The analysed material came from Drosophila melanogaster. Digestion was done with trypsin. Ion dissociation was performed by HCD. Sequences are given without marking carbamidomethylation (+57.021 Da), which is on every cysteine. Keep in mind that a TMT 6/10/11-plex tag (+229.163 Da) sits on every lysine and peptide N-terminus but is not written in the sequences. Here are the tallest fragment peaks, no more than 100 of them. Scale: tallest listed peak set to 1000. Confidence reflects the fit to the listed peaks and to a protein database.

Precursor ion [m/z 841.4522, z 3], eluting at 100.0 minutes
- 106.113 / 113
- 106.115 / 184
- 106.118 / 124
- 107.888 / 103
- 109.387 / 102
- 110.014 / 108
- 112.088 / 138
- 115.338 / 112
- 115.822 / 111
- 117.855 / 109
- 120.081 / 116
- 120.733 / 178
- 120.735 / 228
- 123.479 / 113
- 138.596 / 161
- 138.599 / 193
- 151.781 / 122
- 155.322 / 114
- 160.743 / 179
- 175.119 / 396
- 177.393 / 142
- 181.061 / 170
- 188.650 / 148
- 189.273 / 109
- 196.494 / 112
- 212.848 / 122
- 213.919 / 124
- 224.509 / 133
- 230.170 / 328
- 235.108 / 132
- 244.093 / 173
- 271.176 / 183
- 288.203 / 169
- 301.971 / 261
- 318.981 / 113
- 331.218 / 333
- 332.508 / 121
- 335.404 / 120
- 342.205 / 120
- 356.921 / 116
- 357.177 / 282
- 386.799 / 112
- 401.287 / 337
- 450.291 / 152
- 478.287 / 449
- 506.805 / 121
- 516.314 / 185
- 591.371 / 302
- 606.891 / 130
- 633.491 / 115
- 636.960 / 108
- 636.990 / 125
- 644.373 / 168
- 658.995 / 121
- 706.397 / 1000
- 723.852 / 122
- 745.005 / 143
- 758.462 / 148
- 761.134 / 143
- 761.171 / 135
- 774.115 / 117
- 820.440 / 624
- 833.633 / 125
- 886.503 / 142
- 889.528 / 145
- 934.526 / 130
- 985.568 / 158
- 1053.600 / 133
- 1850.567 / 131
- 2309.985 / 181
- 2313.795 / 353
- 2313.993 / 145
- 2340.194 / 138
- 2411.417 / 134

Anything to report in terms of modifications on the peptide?
Affirmative: oxidation on M11.

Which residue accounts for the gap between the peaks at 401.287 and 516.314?
The two peaks differ by 115.027; this matches aspartate (D), residue mass 115.027.

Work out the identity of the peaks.
y(1) +R at 175.119, y(2) +I at 288.203, y(3) +I at 401.287, y(4) +D at 516.314, y(5) +Q at 644.373, y(7) +EI at 886.503, y(8) +V at 985.568, b(1) +T at 331.218, b(2) +F at 478.287, b(3) +L at 591.371, b(4) +D at 706.397, b(5) +N at 820.440, y(2)-NH3 at 271.176, a(2) at 450.291, int(VEI) at 342.205, int(ELN) at 357.177, immonium R-NH3 at 112.088, immonium F at 120.081, whole tag at 230.170

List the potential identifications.
TFLDNLTELNM(+15.99)VEIQDIIR
Confidence in the match: secure, 99%

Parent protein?
LD23647p (Dmel\CG5787, Q9VK59), residues 852 to 870.

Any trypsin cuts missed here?
None present.